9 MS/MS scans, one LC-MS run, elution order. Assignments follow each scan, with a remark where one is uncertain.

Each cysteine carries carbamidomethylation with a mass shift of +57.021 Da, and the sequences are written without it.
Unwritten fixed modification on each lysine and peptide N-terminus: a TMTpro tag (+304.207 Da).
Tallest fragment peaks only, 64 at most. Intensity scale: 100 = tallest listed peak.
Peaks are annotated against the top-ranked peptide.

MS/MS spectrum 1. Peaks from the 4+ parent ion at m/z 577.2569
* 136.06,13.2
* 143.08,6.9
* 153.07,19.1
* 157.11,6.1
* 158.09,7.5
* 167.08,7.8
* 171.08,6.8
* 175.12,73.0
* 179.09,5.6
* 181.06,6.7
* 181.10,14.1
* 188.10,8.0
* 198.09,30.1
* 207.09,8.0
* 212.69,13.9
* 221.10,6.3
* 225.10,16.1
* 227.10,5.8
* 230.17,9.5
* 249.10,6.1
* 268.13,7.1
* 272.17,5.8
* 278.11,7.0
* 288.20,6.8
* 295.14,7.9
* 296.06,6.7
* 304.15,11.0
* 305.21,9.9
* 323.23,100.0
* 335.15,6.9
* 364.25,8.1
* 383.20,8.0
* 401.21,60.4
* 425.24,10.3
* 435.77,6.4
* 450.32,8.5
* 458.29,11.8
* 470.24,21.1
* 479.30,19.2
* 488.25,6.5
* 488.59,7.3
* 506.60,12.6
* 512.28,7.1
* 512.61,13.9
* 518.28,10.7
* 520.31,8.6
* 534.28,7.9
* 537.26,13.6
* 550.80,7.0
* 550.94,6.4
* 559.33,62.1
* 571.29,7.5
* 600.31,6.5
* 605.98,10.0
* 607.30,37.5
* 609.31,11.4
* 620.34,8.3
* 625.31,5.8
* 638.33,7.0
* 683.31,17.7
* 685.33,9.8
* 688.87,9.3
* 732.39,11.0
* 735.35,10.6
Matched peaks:
- 175.12: y1
- 401.21: y3
- 520.31: b2
- 157.11: y1-H2O
- 158.09: y1-NH3
- 383.20: y3-H2O
- 470.24: y4-H3PO4
- 607.30: y5-H3PO4
- 304.15: y5-H3PO4(2+)
- 735.35: y6-H3PO4
- 305.21: whole tag
Top hit: NTPSQHSHS[+79.9663]IQHS[+79.9663]PER
Probability correct: 50%
Next best: NTPSQHS[+79.9663]HSIQHS[+79.9663]PER (prob. 30%); NTPS[+79.9663]QHSHSIQHS[+79.9663]PER (prob. 10%)

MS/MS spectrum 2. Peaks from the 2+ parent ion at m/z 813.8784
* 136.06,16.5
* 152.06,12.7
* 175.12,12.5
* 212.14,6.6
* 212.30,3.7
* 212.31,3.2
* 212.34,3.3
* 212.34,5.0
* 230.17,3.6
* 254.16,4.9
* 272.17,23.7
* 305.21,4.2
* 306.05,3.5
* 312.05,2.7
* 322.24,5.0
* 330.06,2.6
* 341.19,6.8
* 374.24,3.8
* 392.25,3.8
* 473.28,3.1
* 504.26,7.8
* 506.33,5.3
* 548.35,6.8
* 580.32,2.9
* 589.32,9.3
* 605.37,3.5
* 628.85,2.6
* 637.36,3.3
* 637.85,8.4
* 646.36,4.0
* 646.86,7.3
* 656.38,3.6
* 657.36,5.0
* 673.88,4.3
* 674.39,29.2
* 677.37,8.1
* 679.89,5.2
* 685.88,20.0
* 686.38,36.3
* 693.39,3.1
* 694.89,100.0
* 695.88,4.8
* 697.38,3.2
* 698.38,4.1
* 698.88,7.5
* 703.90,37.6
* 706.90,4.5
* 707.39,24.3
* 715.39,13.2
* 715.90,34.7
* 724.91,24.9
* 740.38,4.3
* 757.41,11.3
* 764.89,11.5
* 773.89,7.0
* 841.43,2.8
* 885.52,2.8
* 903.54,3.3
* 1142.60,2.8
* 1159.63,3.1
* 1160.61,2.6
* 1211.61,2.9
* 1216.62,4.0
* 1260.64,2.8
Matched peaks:
- 175.12: y1
- 272.17: y2
- 392.25: b1
- 548.35: b2
- 605.37: b3
- 254.16: y2-H2O
- 341.19: y3-H3PO4
- 504.26: y4-H3PO4
- 757.41: y6-H3PO4
- 674.39: b4-H3PO4
- 764.89: parent-H3PO4(2+)
- 305.21: whole tag
Top hit: SRGS[+79.9663]PRYS[+79.9663]PR
Probability correct: 99%
Next best: -
Chemical formula: C56[13C]7H106N20[15N]2O24P2

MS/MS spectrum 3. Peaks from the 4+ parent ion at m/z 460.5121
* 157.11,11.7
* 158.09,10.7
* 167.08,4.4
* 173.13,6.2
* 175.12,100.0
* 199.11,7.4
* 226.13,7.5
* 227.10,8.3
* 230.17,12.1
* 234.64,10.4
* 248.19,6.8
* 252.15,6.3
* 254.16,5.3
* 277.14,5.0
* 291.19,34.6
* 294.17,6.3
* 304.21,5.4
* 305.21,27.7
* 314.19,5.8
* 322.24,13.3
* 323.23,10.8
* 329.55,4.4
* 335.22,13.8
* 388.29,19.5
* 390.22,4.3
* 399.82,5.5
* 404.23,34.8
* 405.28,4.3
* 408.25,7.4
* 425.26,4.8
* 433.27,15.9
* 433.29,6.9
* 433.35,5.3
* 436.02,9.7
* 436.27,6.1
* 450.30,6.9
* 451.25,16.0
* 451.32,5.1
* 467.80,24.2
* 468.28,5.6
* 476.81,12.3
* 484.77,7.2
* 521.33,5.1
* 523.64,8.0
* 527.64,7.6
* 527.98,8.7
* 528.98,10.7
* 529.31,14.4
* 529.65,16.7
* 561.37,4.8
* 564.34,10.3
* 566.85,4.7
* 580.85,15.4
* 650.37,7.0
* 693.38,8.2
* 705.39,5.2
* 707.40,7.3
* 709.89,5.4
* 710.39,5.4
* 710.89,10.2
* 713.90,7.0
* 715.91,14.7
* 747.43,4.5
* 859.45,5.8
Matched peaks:
- 175.12: y1
- 468.28: y3
- 234.64: y3(2+)
- 291.19: y4(2+)
- 404.23: y6(2+)
- 433.27: b1
- 433.29: b2(2+)
- 157.11: y1-H2O
- 158.09: y1-NH3
- 314.19: y2-NH3
- 451.25: y3-NH3
- 226.13: y3-NH3(2+)
- 564.34: y4-NH3
- 693.38: y5-NH3
- 467.80: b3-H3PO4(2+)
- 580.85: b5-H3PO4(2+)
- 405.28: a1
- 436.02: parent-H3PO4(4+)
- 199.11: int PE-CO
- 227.10: int PE
- 294.17: int HR
- 305.21: whole tag
- 436.27: parent-H3PO4(4+)+i
Top hit: QKS[+79.9663]PEIHRR
Probability correct: 99%
Next best: -
Chemical formula: C64[13C]14H134N21[15N]4O23P

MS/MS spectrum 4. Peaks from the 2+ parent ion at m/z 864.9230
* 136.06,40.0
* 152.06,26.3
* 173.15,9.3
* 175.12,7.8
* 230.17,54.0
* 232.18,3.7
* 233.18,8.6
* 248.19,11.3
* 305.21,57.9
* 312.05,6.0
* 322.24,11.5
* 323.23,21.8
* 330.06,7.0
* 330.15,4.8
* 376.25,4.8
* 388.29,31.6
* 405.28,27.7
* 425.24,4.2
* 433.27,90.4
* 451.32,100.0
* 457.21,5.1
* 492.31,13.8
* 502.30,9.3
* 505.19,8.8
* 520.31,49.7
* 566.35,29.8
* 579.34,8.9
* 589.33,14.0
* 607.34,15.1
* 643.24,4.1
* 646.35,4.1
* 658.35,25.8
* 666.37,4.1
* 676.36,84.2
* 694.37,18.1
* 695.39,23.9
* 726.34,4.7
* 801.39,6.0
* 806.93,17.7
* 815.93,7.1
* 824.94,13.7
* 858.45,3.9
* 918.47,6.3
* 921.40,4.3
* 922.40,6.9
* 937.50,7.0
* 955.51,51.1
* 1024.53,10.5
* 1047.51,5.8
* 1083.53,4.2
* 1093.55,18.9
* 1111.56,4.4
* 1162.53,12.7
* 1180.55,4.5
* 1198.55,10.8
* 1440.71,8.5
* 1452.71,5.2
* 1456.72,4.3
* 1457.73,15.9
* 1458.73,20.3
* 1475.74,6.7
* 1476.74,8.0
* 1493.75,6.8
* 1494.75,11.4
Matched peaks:
- 451.32: y1
- 566.35: y2
- 695.39: y3
- 858.45: y4
- 955.51: y5
- 433.27: b1
- 520.31: b2
- 607.34: b3
- 937.50: y5-H2O
- 1024.53: y6-H3PO4
- 1111.56: y7-H3PO4
- 502.30: b2-H2O
- 589.33: b3-H2O
- 676.36: b4-H3PO4
- 1180.55: b8-H3PO4
- 405.28: a1
- 492.31: a2
- 579.34: a3
- 815.93: parent-H3PO4(2+)
- 505.19: int PYED
- 305.21: whole tag
Top hit: QSSS[+79.9663]PYEDK
Probability correct: 99%
Next best: -
Chemical formula: C59[13C]14H116N13[15N]4O28P

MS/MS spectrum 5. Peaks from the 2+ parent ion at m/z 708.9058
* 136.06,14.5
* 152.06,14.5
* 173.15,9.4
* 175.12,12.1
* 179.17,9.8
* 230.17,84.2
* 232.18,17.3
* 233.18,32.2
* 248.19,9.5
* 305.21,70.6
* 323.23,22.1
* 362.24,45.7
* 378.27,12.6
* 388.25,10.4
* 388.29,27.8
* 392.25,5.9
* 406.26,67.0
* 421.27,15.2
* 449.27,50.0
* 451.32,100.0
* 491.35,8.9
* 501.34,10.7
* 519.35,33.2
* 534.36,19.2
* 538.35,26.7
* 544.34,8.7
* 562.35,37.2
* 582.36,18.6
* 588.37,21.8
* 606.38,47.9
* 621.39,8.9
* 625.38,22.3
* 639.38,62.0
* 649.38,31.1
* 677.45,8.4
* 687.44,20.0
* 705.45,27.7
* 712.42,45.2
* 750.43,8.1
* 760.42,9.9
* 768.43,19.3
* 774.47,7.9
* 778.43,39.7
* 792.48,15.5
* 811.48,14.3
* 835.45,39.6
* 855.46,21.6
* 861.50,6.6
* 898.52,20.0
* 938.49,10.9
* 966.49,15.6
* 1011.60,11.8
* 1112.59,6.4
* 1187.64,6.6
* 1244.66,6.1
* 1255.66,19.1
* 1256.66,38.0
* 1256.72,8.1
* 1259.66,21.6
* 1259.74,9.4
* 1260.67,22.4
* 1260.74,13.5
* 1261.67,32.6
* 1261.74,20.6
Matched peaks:
- 451.32: y1
- 582.36: y2
- 639.38: y3
- 768.43: y4
- 855.46: y5
- 362.24: b1
- 449.27: b2
- 562.35: b3
- 649.38: b4
- 778.43: b5
- 835.45: b6
- 966.49: b7
- 544.34: b3-H2O
- 760.42: b5-H2O
- 421.27: a2
- 534.36: a3
- 621.39: a4
- 750.43: a5
- 938.49: a7
- 305.21: whole tag
Top hit: GSLSEGMK
Probability correct: 99%
Next best: -
Chemical formula: C48[13C]14H107N11[15N]4O19S

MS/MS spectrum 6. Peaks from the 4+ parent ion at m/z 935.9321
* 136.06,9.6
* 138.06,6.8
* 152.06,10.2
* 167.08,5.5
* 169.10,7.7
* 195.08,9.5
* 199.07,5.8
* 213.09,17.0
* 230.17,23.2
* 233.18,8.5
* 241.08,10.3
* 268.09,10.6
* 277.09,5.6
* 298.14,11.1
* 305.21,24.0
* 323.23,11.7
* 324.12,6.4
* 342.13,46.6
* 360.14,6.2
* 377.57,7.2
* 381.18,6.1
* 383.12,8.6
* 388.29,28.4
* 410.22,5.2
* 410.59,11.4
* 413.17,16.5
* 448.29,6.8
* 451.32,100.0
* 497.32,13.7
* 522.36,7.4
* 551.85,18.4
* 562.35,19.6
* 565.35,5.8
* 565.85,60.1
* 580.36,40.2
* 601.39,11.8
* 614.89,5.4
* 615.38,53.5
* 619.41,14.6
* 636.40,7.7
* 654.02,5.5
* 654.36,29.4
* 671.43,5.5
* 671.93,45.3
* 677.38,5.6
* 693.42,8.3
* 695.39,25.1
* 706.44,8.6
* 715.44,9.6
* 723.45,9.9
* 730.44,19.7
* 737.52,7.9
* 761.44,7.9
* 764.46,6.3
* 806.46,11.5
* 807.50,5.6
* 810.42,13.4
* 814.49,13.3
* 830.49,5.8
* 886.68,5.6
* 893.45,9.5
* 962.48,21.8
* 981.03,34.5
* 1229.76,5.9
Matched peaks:
- 451.32: y1
- 580.36: y2
- 695.39: y3
- 810.42: y4
- 737.52: b1
- 497.32: b3(2+)
- 565.85: b4(2+)
- 377.57: b4(3+)
- 1229.76: b5
- 615.38: b5(2+)
- 410.59: b5(3+)
- 671.93: b6(2+)
- 448.29: b6(3+)
- 715.44: b7(2+)
- 830.49: b9(2+)
- 981.03: b12(2+)
- 654.36: b12(3+)
- 562.35: y2-H2O
- 677.38: y3-H2O
- 893.45: y5-H3PO4
- 706.44: b7-H2O(2+)
- 277.09: int M[+15.9949]E
- 342.13: int TEE-H2O
- 360.14: int TEE
- 305.21: whole tag
Top hit: KQQHVISTEEGDMM[+15.9949]ETNS[+79.9663]T[+79.9663]DDEK
Probability correct: 55%
Next best: KQQHVISTEEGDMM[+15.9949]ET[+79.9663]NST[+79.9663]DDEK (prob. 30%); KQQHVISTEEGDMM[+15.9949]ET[+79.9663]NS[+79.9663]TDDEK (prob. 5%); KQQHVISTEEGDM[+15.9949]MET[+79.9663]NS[+79.9663]TDDEK (prob. 5%)

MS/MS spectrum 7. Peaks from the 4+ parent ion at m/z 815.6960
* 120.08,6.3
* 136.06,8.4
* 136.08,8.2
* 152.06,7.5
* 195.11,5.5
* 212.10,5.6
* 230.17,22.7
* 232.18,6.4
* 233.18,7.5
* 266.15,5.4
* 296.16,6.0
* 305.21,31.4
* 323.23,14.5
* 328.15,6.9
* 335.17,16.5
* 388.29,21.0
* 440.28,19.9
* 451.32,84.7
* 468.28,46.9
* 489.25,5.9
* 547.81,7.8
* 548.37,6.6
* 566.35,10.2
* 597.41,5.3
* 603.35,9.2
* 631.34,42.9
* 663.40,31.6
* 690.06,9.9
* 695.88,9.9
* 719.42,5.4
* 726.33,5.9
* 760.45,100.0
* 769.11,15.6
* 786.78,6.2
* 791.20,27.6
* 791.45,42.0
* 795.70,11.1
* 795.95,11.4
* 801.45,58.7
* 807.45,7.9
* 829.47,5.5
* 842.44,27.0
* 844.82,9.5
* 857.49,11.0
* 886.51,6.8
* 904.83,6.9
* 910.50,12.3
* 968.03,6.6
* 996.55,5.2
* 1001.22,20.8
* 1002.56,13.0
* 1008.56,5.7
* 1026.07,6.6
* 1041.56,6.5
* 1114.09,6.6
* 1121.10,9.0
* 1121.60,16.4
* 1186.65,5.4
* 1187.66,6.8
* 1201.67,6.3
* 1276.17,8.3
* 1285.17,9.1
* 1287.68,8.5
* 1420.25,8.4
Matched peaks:
- 451.32: y1
- 566.35: y2
- 663.40: y3
- 760.45: y4
- 468.28: b1
- 631.34: b2
- 842.44: b5
- 695.88: b10(2+)
- 857.49: b13(2+)
- 690.06: b16(3+)
- 829.47: y5-H3PO4
- 547.81: y8-H3PO4(2+)
- 1026.07: b16-NH3(2+)
- 1201.67: b20-H3PO4(2+)
- 440.28: a1
- 603.35: a2
- 791.20: parent-H3PO4(4+)
- 195.11: int PP
- 212.10: int PGG
- 266.15: int PPA
- 296.16: int PPT
- 136.08: imm(Y)
- 305.21: whole tag
- 791.45: parent-H3PO4(4+)+i
Top hit: YYPGGPPTPRPLLPTRPPAS[+79.9663]PPDK
Probability correct: 85%
Next best: -
Chemical formula: C136[13C]14H234N33[15N]4O41P

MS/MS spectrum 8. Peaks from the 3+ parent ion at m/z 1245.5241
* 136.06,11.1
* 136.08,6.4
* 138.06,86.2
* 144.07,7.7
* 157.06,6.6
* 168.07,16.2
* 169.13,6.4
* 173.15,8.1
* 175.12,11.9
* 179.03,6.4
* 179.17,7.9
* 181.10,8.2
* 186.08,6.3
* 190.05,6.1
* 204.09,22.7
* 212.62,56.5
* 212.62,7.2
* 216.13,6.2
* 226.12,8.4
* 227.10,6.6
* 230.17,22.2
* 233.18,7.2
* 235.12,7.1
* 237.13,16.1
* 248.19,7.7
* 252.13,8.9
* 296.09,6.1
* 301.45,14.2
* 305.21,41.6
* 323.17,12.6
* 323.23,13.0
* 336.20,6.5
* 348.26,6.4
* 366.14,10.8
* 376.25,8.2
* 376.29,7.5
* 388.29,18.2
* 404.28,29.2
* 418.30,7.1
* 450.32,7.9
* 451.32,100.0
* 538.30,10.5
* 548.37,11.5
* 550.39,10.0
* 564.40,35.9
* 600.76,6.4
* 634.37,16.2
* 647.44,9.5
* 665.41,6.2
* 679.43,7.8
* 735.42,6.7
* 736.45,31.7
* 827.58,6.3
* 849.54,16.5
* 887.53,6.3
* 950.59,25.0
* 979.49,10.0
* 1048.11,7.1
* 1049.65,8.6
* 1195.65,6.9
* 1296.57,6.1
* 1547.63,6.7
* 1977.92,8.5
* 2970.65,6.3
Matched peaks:
- 451.32: y1
- 564.40: y2
- 679.43: y3
- 736.45: y4
- 849.54: y5
- 950.59: y6
- 1049.65: y7
- 404.28: b1
- 634.37: b3
- 735.42: b4
- 979.49: b6
- 1296.57: b9
- 376.29: a1
- 336.20: int VHV
- 305.21: whole tag
Top hit: VTETEDDSDS[+79.9663]DS[+79.9663]DDDEDDVHVTIGDIK
Probability correct: 60%
Next best: VTETEDDS[+79.9663]DS[+79.9663]DSDDDEDDVHVTIGDIK (prob. 15%); VTETEDDS[+79.9663]DSDS[+79.9663]DDDEDDVHVTIGDIK (prob. 10%)

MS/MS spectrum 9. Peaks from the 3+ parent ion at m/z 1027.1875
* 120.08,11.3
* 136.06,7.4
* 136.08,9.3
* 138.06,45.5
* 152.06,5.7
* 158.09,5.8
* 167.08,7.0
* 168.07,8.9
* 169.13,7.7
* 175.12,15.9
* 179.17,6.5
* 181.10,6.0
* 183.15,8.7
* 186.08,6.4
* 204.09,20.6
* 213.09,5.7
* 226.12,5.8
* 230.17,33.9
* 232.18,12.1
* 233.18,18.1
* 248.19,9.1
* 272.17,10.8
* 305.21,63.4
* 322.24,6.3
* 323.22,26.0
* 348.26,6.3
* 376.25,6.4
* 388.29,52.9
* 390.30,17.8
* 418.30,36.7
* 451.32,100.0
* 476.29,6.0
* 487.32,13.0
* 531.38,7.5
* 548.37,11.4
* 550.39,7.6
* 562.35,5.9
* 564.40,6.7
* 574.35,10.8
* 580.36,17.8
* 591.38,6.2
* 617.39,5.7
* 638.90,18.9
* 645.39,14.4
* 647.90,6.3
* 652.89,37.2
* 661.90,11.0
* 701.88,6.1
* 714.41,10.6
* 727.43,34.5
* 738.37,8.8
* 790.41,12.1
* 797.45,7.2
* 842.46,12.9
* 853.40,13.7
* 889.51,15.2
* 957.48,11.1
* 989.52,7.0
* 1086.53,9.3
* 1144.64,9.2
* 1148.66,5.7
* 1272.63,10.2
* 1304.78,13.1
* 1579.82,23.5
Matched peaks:
- 451.32: y1
- 580.36: y2
- 727.43: y3
- 842.46: y4
- 957.48: y5
- 1086.53: y6
- 1272.63: y8
- 1579.82: y11
- 790.41: y11(2+)
- 418.30: b1
- 562.35: y2-H2O
- 487.32: b2-H3PO4
- 574.35: b3-H3PO4
- 645.39: b4-H3PO4
- 701.88: b8-H3PO4(2+)
- 390.30: a1
- 591.38: int TGK
- 120.08: imm(F)
- 305.21: whole tag
Top hit: LS[+79.9663]SAS[+79.9663]TGKPPLSVEDDFEK
Probability correct: 30%
Next best: LS[+79.9663]SAST[+79.9663]GKPPLSVEDDFEK (prob. 25%); LSS[+79.9663]AS[+79.9663]TGKPPLSVEDDFEK (prob. 20%); LSS[+79.9663]AST[+79.9663]GKPPLSVEDDFEK (prob. 15%)

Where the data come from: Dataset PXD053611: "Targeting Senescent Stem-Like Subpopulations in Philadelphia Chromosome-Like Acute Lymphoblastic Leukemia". The sample originates from Mus musculus. The sample: run type: fraction series; material: leukemia cells from xenograft; health: CRLF2-rearranged Ph-like B-cell acute lymphoblastic leukemia; treatment: ruxolitinib in vivo; extract: TiO2 phosphopeptide enrichment; mixed channels: ruxolitinib 0, 3, 7, 28, 56 days in two xenograft models; fraction: 12. The enzyme used for digestion was trypsin. Precursors were fragmented using HCD; instrument: Q Exactive HF.